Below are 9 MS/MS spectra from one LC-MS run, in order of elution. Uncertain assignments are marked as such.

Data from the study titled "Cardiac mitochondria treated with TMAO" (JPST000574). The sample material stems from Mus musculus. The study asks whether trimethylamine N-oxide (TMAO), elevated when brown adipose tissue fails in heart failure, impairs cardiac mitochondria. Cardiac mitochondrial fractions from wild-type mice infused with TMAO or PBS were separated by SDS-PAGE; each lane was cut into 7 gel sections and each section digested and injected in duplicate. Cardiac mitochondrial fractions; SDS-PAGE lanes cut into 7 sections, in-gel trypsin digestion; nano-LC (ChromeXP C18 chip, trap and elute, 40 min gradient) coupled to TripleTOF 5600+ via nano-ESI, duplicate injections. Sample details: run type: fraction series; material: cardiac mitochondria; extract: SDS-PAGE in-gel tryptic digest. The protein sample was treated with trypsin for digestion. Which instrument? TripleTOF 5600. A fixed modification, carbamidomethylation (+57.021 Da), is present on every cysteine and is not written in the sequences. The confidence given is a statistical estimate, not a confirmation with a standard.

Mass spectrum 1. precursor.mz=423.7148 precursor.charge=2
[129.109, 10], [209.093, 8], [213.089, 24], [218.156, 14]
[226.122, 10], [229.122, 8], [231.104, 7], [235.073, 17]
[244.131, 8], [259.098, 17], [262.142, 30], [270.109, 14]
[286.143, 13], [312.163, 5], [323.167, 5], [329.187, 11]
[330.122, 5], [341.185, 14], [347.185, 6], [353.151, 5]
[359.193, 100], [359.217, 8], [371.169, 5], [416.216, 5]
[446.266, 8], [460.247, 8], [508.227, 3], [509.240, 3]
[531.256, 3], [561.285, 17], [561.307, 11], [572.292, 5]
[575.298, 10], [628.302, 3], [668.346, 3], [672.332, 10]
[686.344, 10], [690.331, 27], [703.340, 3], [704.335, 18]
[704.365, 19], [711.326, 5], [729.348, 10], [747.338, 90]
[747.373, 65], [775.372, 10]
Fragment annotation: 213.09 = internal PD | 244.13 = y2-H2O | 262.14 = y2 | 286.14 = b3 | 341.19 = y3-H2O | 359.19 = y3 | 460.25 = y4 | 561.29 = y5 | 672.33 = y6-H2O | 690.33 = y6 | 729.35 = y7-H2O | 747.34 = y7
Proposed peptide: VGETTPDK, almost certain, 99%

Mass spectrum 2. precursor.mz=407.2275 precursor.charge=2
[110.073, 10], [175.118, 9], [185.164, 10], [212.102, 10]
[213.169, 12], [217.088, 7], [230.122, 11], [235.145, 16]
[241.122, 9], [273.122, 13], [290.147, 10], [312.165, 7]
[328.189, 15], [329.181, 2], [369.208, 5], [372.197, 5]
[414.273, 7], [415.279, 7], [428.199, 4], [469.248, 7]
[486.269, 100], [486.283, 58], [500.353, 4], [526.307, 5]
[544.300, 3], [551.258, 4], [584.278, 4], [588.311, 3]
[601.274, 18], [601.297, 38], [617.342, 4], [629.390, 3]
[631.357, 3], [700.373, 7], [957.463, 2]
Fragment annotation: 175.12 = y1 | 185.16 = a2 | 273.12 = y2-NH3 | 290.15 = y2 | 328.19 = b3 | 469.25 = y4-NH3 | 486.27 = y4 | 601.30 = y5 | 700.37 = y6
Proposed peptide: LVDPVDR, almost certain, 99%

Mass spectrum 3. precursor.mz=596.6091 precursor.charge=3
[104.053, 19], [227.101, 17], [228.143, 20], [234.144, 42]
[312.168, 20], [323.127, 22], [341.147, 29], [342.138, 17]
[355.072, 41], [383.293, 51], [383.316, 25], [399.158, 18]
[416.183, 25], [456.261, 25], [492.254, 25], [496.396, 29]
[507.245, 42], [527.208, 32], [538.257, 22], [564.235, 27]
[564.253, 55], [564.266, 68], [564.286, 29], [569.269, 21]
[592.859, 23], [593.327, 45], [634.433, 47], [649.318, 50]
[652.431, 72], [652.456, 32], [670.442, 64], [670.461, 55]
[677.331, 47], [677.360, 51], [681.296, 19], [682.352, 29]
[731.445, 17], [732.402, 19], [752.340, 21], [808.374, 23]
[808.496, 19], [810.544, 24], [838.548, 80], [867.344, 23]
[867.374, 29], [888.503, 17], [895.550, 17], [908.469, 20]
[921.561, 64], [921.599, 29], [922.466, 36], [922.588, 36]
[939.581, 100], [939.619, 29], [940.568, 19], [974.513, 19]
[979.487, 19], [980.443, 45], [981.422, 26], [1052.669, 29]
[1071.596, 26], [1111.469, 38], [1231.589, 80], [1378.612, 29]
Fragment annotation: 104.05 = immonium M | 234.14 = y2 | 342.14 = b3 | 399.16 = b4 | 507.25 = y5 | 527.21 = b5 | 564.27 = y6 | 677.36 = y7 | 681.30 = b7 | 808.37 = y8 | 867.34 = b9 | 980.44 = b10 | 1111.47 = b11
Proposed peptide: DPEGQPGGELMLGGTDSK, almost certain, 99%

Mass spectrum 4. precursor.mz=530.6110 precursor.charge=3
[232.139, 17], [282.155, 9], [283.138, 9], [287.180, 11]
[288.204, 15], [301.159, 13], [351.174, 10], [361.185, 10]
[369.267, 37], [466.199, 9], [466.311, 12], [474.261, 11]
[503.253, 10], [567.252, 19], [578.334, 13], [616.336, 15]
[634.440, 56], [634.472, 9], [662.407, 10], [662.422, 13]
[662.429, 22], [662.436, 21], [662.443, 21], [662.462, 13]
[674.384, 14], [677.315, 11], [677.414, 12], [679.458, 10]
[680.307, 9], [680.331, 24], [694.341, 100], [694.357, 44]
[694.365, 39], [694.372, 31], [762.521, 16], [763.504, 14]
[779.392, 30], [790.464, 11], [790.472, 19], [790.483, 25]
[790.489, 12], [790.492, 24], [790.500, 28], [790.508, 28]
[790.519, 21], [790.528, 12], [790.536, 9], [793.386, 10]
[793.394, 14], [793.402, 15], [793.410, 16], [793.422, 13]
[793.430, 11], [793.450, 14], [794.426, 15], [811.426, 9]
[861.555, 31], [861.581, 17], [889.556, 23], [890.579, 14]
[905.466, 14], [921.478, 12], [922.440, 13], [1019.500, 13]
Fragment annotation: 283.14 = b3-H2O | 351.17 = y3 | 466.20 = y4 | 567.25 = y5 | 616.34 = y6-CH4SO | 680.33 = y6 | 694.36 = b7-H2O | 779.39 = y7 | 793.42 = b8-H2O | 811.43 = b8
Proposed peptide: VNSVNPTVVLTDM(ox)GK, highly likely, 90%

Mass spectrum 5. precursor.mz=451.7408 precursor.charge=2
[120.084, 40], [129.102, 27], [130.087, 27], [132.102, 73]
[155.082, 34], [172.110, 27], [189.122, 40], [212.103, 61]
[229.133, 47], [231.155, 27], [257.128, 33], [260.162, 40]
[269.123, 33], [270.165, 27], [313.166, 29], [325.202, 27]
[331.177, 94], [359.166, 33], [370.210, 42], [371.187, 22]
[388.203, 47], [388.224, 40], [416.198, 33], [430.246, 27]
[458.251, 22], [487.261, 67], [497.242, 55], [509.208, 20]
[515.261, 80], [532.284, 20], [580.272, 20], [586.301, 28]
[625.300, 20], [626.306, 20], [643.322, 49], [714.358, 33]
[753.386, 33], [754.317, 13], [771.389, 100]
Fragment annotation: 120.08 = immonium F | 132.10 = y1 | 155.08 = b2 | 189.12 = y2 | 212.10 = b3 | 260.16 = y3 | 331.18 = a4 | 359.17 = b4 | 370.21 = y4-H2O | 371.19 = y4-NH3 | 388.22 = y4 | 416.20 = b5 | 497.24 = b6-H2O | 515.26 = b6 | 586.30 = internal PGFGVQ | 625.30 = b7-H2O | 643.32 = b7 | 714.36 = b8 | 771.39 = b9
Proposed peptide: GPGFGVQAGL, almost certain, 99%

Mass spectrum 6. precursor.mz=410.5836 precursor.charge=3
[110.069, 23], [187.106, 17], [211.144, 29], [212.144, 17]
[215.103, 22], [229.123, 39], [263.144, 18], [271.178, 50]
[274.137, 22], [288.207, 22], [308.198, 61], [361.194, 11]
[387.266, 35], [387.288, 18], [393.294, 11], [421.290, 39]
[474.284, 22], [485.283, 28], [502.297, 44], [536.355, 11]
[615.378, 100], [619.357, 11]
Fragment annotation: 110.07 = immonium H | 187.11 = internal DV-CO | 211.14 = internal PL | 215.10 = internal DV | 271.18 = y2-NH3 | 288.21 = y2 | 308.20 = y5++ | 387.27 = y3 | 502.30 = y4 | 615.38 = y5
Proposed peptide: GHPPLLLDVLR, highly likely, 90%

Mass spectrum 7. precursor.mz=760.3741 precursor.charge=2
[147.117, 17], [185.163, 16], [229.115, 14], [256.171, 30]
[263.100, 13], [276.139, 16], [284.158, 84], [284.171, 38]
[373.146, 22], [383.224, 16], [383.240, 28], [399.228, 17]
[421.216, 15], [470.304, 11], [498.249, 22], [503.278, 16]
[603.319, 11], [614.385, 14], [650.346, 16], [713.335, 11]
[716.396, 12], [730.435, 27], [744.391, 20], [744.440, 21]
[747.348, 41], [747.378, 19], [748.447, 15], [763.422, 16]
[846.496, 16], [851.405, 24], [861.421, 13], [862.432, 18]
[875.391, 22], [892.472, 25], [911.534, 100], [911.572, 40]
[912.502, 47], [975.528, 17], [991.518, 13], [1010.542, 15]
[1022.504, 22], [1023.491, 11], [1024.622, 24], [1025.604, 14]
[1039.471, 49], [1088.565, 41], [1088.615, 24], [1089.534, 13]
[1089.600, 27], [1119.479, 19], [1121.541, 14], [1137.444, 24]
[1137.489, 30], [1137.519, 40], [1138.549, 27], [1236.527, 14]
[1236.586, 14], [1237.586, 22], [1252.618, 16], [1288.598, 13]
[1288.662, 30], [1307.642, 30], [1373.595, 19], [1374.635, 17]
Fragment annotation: 284.16 = b3 | 383.22 = b4 | 498.25 = b5 | 503.28 = y4 | 747.35 = y6 | 875.39 = y7 | 1119.48 = y9-H2O | 1137.52 = y9 | 1236.59 = y10 | 1373.60 = b12
Proposed peptide: (ac)-AGLVDFQDEEQVK, about even, 45%

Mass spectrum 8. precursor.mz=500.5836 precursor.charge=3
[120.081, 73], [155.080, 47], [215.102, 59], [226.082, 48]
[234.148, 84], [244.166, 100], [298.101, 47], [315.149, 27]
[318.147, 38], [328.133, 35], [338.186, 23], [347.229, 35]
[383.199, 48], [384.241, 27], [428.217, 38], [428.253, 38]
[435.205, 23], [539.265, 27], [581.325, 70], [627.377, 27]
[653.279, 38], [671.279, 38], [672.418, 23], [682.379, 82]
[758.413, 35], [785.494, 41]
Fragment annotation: 120.08 = immonium F | 234.15 = y2 | 298.10 = b3-H2O | 347.23 = y3 | 428.22 = internal ADIQ | 581.33 = y5 | 653.28 = b6-H2O | 682.38 = y6
Proposed peptide: EADIQNFTSFISK, highly likely, 90%

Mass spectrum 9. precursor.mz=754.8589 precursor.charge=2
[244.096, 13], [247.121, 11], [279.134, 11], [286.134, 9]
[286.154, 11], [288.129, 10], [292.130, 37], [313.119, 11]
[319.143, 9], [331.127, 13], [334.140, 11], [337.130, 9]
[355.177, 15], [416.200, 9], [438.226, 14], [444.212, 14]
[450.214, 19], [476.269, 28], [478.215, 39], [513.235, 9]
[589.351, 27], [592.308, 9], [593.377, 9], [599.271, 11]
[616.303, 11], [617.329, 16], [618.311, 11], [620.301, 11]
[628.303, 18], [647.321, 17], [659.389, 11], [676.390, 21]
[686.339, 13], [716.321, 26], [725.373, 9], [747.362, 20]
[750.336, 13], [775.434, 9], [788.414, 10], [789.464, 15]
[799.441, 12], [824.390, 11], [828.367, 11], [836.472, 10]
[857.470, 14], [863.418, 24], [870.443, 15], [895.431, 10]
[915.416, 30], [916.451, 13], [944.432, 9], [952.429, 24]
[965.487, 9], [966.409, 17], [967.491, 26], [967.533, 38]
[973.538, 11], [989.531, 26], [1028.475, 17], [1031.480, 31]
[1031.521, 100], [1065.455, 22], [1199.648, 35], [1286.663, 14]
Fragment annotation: 292.13 = b3 | 450.21 = a4 | 478.22 = b4 | 686.34 = y5-CH4SO | 750.34 = y5 | 863.42 = y6 | 1031.52 = y8
Proposed peptide: SGFWPALQM(ox)NWR, highly likely, 90%